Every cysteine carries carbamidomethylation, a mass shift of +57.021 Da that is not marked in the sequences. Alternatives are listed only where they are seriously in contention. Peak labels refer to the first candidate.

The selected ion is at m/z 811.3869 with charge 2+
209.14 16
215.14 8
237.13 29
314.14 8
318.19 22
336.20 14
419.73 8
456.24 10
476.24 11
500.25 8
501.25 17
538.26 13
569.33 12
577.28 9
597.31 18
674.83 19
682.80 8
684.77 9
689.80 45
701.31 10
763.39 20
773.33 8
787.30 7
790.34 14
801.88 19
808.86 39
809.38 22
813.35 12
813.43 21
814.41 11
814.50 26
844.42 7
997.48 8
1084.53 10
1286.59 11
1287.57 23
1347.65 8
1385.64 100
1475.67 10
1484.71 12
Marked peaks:
476.24: y_4
577.28: y_5
763.39: y_7
997.48: y_9
1084.53: y_10
1286.59: y_12
1385.64: y_13
1484.71: y_14
237.13: b_2
336.20: b_3
538.26: b_5
1475.67: b_14
318.19: b_3-H2O
209.14: a_2
Interpretation: HVVSDSFSSVTEEAK (confidence 0.99)
Molecular formula: C69H108N18O27
Calculated monoisotopic mass: 1620.7631 Da
Mass error: -2.4 ppm
Matched intensity: 42%
Bonds covered: 9 of 14
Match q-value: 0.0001
Neutral mass: 1620.759 Da
Order taken from the database: S4-D5, F7-S8, S9-V10, E12-A14

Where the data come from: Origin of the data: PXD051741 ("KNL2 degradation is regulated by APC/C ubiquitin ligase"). The specimen is from Arabidopsis thaliana. Conditions of this sample: extract: IgG bead affinity purification, in-gel tryptic digest. Digested with trypsin. Which instrument? maXis.